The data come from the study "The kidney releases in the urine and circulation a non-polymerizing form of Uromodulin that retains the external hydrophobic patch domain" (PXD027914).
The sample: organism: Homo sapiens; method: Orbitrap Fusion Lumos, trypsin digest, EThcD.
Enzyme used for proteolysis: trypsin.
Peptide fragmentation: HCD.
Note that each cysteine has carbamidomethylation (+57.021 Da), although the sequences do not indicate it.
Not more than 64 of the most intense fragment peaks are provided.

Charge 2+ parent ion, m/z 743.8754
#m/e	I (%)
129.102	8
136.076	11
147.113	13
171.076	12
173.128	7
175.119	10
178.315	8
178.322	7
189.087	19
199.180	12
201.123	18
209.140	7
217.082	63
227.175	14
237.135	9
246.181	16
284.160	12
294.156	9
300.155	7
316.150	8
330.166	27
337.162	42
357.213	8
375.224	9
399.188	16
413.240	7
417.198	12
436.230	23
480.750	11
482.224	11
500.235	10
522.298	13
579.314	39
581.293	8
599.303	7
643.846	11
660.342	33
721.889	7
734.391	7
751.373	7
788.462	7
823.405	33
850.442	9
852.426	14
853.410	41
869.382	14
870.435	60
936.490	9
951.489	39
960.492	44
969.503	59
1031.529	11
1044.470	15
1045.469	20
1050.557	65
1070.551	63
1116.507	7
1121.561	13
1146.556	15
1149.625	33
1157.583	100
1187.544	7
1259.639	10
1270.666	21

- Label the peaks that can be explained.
  y1-H2O 129.102 | imm. Y 136.076 | y1 147.113 | internal LS-CO 173.128 | a2 189.087 | internal LS 201.123 | b2 217.082 | y2 246.181 | internal DLS 316.150 | b3 330.166 | y3-H2O 357.213 | y3 375.224 | b4-H2O 399.188 | b4 417.198 | b5-H2O 500.235 | y4 522.298 | y5 579.314 | b6-H2O 599.303 | y7-H2O 852.426 | y7-NH3 853.410 | y7 870.435 | y8-H2O 951.489 | y8 969.503 | y9 1070.551 | y10 1157.583 | y11 1270.666

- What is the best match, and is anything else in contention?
  TDLSTVQYGFEVK (confidence 99%)

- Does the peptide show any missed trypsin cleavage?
  No site was missed.

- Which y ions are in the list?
  y1, y2, y3, y4, y5, y7, y8, y9, y10 and y11.

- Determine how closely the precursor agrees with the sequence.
  The calculated value is m/z 743.8748, and the resulting error is +0.8 ppm.

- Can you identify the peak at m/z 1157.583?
  What appears at m/z 1157.583 is y10, namely the last 10 residues (STVQYGFEVK), charge 1+.